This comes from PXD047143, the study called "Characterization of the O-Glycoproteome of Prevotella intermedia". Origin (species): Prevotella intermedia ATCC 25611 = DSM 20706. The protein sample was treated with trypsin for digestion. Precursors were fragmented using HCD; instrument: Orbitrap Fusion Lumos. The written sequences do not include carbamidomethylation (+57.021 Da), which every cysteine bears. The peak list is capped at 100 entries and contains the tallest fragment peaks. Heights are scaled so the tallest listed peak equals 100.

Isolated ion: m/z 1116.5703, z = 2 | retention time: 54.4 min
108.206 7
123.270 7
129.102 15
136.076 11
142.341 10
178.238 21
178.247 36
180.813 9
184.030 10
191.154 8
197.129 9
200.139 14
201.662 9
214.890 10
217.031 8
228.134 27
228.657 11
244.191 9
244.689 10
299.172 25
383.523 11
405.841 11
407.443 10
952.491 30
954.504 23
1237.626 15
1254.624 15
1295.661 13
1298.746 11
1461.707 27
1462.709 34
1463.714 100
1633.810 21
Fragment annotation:
954.504	y7
1237.626	y10 +PAD
1463.714	y12 +PE
1633.810	y14 +GI
228.134	b2 +NI
299.172	b3 +A
200.139	a2
Call: NIAAQTGIPEPADW[Dioxidation]FSTLLR
Posterior probability: 35%
Competing matches: -